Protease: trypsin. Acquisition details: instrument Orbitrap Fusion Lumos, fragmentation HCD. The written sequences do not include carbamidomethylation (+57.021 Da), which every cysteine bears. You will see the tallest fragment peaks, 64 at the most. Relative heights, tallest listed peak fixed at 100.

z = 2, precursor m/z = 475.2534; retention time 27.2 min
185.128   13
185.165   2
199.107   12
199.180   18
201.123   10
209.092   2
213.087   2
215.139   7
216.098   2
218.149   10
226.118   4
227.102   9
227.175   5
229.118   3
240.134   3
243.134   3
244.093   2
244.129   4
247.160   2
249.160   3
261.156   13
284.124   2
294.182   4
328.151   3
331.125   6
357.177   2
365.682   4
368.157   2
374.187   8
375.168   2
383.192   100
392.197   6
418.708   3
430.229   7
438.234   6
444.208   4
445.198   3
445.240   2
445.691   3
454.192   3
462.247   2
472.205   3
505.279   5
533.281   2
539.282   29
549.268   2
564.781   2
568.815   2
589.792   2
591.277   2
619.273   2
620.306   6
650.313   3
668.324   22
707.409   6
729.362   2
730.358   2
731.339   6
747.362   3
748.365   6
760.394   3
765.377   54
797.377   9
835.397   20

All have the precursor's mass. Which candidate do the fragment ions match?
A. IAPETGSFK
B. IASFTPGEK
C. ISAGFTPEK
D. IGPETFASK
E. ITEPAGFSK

Answer: A
In terms of matched b and y ions, the counts are 8 for A, 5 for B, 2 for C, 1 for D and 3 for E.

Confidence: 99%
Fragment matches:
mz,ion
185.128,b2+
199.107,internal-PE-CO
209.092,internal-PE-H2O
227.102,internal-PE
294.182,y2+
328.151,internal-PET
374.187,y7-H2O++
383.192,y7++
418.708,y8++
438.234,y4+
472.205,internal-PETGS
539.282,y5+
619.273,internal-PETGSF
650.313,y6-H2O+
668.324,y6+
747.362,y7-H2O+
765.377,y7+